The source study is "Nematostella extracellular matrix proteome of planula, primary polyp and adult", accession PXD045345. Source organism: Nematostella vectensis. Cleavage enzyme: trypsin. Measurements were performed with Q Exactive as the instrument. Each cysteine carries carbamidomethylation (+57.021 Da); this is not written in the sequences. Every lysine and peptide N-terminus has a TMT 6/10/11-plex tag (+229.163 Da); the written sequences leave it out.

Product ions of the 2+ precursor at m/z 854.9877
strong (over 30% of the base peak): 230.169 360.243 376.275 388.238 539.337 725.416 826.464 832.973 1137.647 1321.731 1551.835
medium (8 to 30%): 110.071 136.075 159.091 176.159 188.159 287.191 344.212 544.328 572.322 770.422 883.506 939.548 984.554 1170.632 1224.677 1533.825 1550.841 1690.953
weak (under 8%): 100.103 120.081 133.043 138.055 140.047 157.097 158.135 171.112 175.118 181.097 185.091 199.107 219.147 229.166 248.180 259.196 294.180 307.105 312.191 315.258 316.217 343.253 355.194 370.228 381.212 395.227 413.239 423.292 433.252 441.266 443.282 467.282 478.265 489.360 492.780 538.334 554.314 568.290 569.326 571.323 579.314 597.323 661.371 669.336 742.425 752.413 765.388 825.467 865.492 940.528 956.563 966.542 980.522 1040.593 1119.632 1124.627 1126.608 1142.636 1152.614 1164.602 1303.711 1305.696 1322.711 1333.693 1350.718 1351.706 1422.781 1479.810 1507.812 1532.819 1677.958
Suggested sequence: GTPSPTLTWYK (prob. 0.99)
Chemical formula: C75[13C]8H127N15[15N]2O21
Calculated mass: 1707.9602 Da
Explained intensity: 68%
Protein match: Uncharacterized protein (NEMVEDRAFT_v1g213259, A7SJL2)
Protein positions: 542-552
Ions assigned: y1 376.275; y2 539.337; y3 725.416; y4 826.464; y5 939.548; y6 1040.593; y7 1137.647; y7++ 569.326; y8 1224.677; y9 1321.731; y9++ 661.371; y10 1422.781; b1 287.191; b2 388.238; b4 572.322; b6 770.422; b7 883.506; b8 984.554; b9 1170.632; b10 1333.693; y7-H2O 1119.632; y9-H2O 1303.711; b2-H2O 370.228; b3-H2O 467.282; b4-H2O 554.314; b6-H2O 752.413; b7-H2O 865.492; b8-H2O 966.542; b9-H2O 1152.614; a1 259.196; a2 360.243; a4 544.328; a6 742.425; a8 956.563; a9 1142.636; a10 1305.696; PS-CO internal 157.097; TP-CO internal 171.112; TP-H2O internal 181.097; PS internal 185.091; TP internal 199.107; PTL-H2O internal 294.180; PTL internal 312.191; PTLT internal 413.239; PSPTLT internal 597.323; imm. Y 136.075; imm. W 159.091; whole tag 230.169